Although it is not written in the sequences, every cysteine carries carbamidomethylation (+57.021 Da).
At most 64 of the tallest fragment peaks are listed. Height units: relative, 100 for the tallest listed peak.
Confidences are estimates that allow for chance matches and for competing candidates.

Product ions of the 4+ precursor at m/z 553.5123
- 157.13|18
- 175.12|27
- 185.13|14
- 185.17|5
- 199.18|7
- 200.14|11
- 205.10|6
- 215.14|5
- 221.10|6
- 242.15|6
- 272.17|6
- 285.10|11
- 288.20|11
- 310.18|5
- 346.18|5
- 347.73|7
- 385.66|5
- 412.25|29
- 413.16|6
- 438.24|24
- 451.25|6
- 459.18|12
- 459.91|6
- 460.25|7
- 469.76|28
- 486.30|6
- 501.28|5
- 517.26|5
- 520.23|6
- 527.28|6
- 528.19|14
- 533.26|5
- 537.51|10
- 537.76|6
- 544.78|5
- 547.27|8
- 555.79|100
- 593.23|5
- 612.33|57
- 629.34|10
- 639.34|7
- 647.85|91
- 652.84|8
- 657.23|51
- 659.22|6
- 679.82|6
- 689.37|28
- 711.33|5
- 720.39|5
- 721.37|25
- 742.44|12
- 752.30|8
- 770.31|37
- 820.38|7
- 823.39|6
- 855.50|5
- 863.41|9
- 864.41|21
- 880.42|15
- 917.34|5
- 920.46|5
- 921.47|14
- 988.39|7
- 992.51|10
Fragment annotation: 175.12 is y1; 347.73 is y5++; 412.25 is y6++; 469.76 is y7++; 527.28 is y8++; 555.79 is y9++; 612.33 is y10++; 647.85 is y11++; 721.37 is y12++; 285.10 is b2; 413.16 is b3; 528.19 is b4; 657.23 is b5; 770.31 is b6; 385.66 is b6++; 459.18 is b7++; 988.39 is b8; 451.25 is y3-NH3; 547.27 is y9-NH3++; 639.34 is y11-NH3++; 689.37 is y12-CH4SO++; 221.10 is b2-CH4SO; 593.23 is b5-CH4SO; 537.51 is precursor-CH4SO++++; 157.13 is internal AL-CO; 185.13 is internal AL; 242.15 is internal ALG; 537.76 is precursor-CH4SO++++ M+1
Proposed sequence: M[Oxidation]HQDELM[Oxidation]ALGDDELIHRR
How sure: 0.99
Alternatives: nothing close
Modified residues: oxidation on M1 and oxidation on M7
Molecular formula: C90H147N29O32S2
Precursor error: -0.3 ppm
Matched intensity: 69%
Bond coverage: 13 of 17
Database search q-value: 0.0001
Organism: Ectocarpus siliculosus
Order not shown by the fragments: M1-H2, L14-R17

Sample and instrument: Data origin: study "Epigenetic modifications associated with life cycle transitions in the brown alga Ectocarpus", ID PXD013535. Derived from Ectocarpus siliculosus. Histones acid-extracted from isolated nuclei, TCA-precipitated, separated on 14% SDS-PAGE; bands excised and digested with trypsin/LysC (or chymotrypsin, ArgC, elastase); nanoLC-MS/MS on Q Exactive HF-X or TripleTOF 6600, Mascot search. Experimental condition: strain: Ec32; material: histones from isolated nuclei; extract: acid-extracted histones, SDS-PAGE gel band, protease digest. Digestion was done with trypsin. Measured on Q Exactive HF-X (HCD).